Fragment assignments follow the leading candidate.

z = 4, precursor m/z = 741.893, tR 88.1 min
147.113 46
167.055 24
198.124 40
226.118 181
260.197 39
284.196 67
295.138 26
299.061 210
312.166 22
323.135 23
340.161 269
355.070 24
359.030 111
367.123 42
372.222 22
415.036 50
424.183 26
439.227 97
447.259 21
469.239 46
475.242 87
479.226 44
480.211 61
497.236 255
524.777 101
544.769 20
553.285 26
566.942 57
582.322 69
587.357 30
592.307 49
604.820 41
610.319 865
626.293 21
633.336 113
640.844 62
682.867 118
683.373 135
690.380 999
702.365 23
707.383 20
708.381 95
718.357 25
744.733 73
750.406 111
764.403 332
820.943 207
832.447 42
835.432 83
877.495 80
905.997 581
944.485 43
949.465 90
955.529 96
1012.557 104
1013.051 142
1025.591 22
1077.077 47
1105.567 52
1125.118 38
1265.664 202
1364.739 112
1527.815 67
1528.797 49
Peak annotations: 147.113 y1, 260.197 y2, 604.820 y10++, 1265.664 y11, 633.336 y11++, 1364.739 y12, 682.867 y12++, 764.403 y13++, 820.943 y14++, 877.495 y15++, 905.997 y16++, 955.529 y17++, 1012.557 y18++, 1125.118 y20++, 750.406 y20+++, 284.196 int(GLL), 340.161 int(PQN), 439.227 int(PQNV), 447.259 int(GLLY), 683.373 y12++ M+1, 1013.051 y18++ M+1
Leading candidate: (+42.01)-M(+15.99)GGEGLLPQNVGLLYVGGYERPFAQIK
Est. probability: 0.90
PTMs: acetylation on the N-terminus and oxidation on M1
Calculated monoisotopic mass: 2963.5215 Da
Intensity explained: 41%
From protein: mRNA-capping enzyme (RNGTT, O60942)
Position in protein: 476-502
Residues the ladder does not order: M1-L7, P8-Q9, G18-Q25

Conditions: The material is from Homo sapiens. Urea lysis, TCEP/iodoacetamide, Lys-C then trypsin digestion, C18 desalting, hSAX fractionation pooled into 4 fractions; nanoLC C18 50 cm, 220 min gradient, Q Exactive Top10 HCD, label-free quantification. Sample details: strain: NB4; material: cells; medium: RPMI-1640; method: label-free nanoLC-MS/MS, Q Exactive, Top10 HCD. Proteolysis: trypsin. MS/MS fragmentation: HCD.